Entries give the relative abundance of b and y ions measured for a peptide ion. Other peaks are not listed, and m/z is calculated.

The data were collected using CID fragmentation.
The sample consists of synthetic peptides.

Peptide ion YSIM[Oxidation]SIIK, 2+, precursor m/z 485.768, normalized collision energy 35
    (147.113;0.10) (y1)
    (230.660;0.02) (y4++)
    (251.103;0.42) (b2)
    (260.197;0.17) (y2)
    (304.178;0.02) (y5++)
    (360.720;0.25) (y6++)
    (364.187;0.04) (b3)
    (373.281;0.11) (y3)
    (404.236;0.05) (y7++)
    (460.313;0.20) (y4)
    (511.222;0.07) (b4)
    (598.254;0.09) (b5)
    (607.348;0.46) (y5)
    (711.338;0.26) (b6)
    (720.432;1.00) (y6)
    (807.464;0.48) (y7)
    (824.422;0.42) (b7)

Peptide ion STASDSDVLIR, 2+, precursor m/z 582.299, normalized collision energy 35
    (175.119;0.11) (y1)
    (189.087;0.13) (b2)
    (260.124;0.05) (b3)
    (288.203;0.27) (y2)
    (347.156;0.09) (b4)
    (401.287;0.45) (y3)
    (452.740;0.02) (y8++)
    (462.183;0.20) (b5)
    (488.259;0.52) (y9++)
    (500.355;0.19) (y4)
    (538.783;0.10) (y10++)
    (549.215;0.12) (b6)
    (615.382;0.22) (y5)
    (664.242;0.09) (b7)
    (702.414;0.50) (y6)
    (763.310;0.20) (b8)
    (817.441;0.53) (y7)
    (876.395;0.18) (b9)
    (904.473;0.81) (y8)
    (975.511;1.00) (y9)
    (989.479;0.25) (b10)

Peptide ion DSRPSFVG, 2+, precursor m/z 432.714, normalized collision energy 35
    (175.108;0.03) (y2)
    (359.167;0.04) (b3)
    (395.198;1.00) (b7++)
    (506.261;0.04) (y5)
    (690.321;0.13) (b6)

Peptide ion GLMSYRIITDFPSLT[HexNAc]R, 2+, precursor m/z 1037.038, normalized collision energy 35
    (708.350;0.01) (b6)
    (776.415;0.05) (y5)
    (821.434;0.01) (b7)
    (842.949;0.02) (y12++)
    (886.465;0.02) (y13++)
    (923.483;0.92) (y6)
    (934.518;0.08) (b8)
    (949.982;0.02) (b15++)
    (1139.558;0.02) (y8)
    (1150.593;1.00) (b10)
    (1252.642;0.03) (y9)
    (1297.661;0.04) (b11)
    (1365.726;0.04) (y10)
    (1898.957;0.01) (b15)

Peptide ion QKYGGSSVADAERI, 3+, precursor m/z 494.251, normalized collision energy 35
    (239.126;0.02) (b4++)
    (244.645;0.02) (y4++)
    (288.203;0.07) (y2)
    (302.158;0.05) (y5++)
    (337.677;0.23) (y6++)
    (354.669;0.05) (b7++)
    (387.211;0.20) (y7++)
    (404.203;0.56) (b8++)
    (417.246;0.39) (y3)
    (420.224;0.05) (b3)
    (430.727;0.45) (y8++)
    (439.722;0.42) (b9++)
    (474.243;0.07) (y9++)
    (477.246;0.23) (b4)
    (488.283;0.51) (y4)
    (532.754;0.09) (b11++)
    (534.267;0.02) (b5)
    (597.275;0.06) (b12++)
    (603.310;0.97) (y5)
    (612.796;0.08) (y12++)
    (621.299;0.02) (b6)
    (674.347;1.00) (y6)
    (675.326;0.58) (b13++)
    (676.844;0.12) (y13++)
    (708.331;0.08) (b7)
    (773.415;0.05) (y7)
    (807.400;0.10) (b8)
    (860.447;0.01) (y8)
    (878.437;0.02) (b9)

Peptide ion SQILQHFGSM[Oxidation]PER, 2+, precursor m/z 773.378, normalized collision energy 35
    (329.182;0.29) (b3)
    (401.214;0.38) (y3)
    (442.266;0.19) (b4)
    (488.719;0.10) (y8++)
    (499.756;0.10) (b9++)
    (548.250;0.14) (y4)
    (552.748;0.10) (y9++)
    (570.325;0.14) (b5)
    (609.290;0.33) (y10++)
    (635.282;0.19) (y5)
    (665.832;0.24) (y11++)
    (686.322;0.10) (b12++)
    (692.303;0.62) (y6)
    (707.383;0.48) (b6)
    (729.862;0.29) (y12++)
    (839.372;0.71) (y7)
    (854.452;0.48) (b7)
    (911.473;0.10) (b8)
    (976.431;1.00) (y8)
    (998.505;0.10) (b9)
    (1104.489;0.33) (y9)
    (1145.541;0.29) (b10)
    (1217.573;0.14) (y10)
    (1330.657;0.10) (y11)
    (1371.636;0.10) (b12)

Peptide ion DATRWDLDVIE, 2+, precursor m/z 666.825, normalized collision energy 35
    (261.145;0.21) (y2)
    (360.213;0.03) (y3)
    (444.220;0.03) (b4)
    (475.240;0.05) (y4)
    (487.222;0.02) (b8++)
    (523.269;0.11) (y8++)
    (536.757;0.69) (b9++)
    (573.793;0.02) (y9++)
    (588.324;0.03) (y5)
    (593.299;0.90) (b10++)
    (609.312;0.03) (y10++)
    (630.299;0.07) (b5)
    (703.351;0.01) (y6)
    (745.326;0.03) (b6)
    (858.410;0.15) (b7)
    (889.430;0.03) (y7)
    (973.437;0.12) (b8)
    (1045.531;0.03) (y8)
    (1072.506;1.00) (b9)
    (1185.590;0.19) (b10)

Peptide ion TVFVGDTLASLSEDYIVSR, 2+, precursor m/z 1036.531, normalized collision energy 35
    (348.192;0.02) (b3)
    (361.219;0.08) (y3)
    (447.260;0.02) (b4)
    (474.303;0.09) (y4)
    (504.282;0.01) (b5)
    (541.280;0.01) (y9++)
    (619.309;0.02) (b6)
    (620.314;0.02) (y11++)
    (637.367;0.12) (y5)
    (676.856;0.19) (y12++)
    (720.356;0.05) (b7)
    (752.394;0.13) (y6)
    (813.404;0.01) (y15++)
    (833.440;0.10) (b8)
    (862.939;0.09) (y16++)
    (881.436;1.00) (y7)
    (904.477;0.15) (b9)
    (936.473;0.22) (y17++)
    (968.468;0.83) (y8)
    (991.509;0.09) (b10)
    (1081.552;0.26) (y9)
    (1104.594;0.09) (b11)
    (1168.584;0.66) (y10)
    (1191.626;0.45) (b12)
    (1239.622;0.47) (y11)
    (1320.668;0.02) (b13)
    (1352.706;0.12) (y12)
    (1435.695;0.06) (b14)
    (1453.753;0.07) (y13)
    (1568.780;0.03) (y14)
    (1598.758;0.05) (b15)
    (1625.802;0.15) (y15)
    (1711.843;0.07) (b16)
    (1724.870;0.02) (y16)
    (1810.911;0.07) (b17)
    (1897.943;0.03) (b18)

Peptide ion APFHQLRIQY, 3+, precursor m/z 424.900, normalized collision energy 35
    (169.097;0.08) (b2)
    (182.081;0.21) (y1)
    (347.687;0.02) (b6++)
    (410.737;0.06) (y6++)
    (453.224;0.06) (b4)
    (479.267;0.04) (y7++)
    (482.280;0.08) (b8++)
    (546.309;1.00) (b9++)
    (552.801;0.55) (y8++)
    (579.325;0.04) (y4)
    (601.327;0.43) (y9++)
    (692.409;0.02) (y5)
    (820.468;0.02) (y6)

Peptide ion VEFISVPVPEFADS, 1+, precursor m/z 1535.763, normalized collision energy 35
    (665.278;0.38) (y6)
    (675.371;0.04) (b6)
    (861.399;1.00) (y8)
    (871.492;0.02) (b8)
    (960.467;0.07) (y9)
    (1047.499;0.08) (y10)
    (1160.583;0.03) (y11)
    (1244.656;0.01) (b11)
    (1307.652;0.06) (y12)
    (1315.693;0.02) (b12)
    (1430.720;0.04) (b13)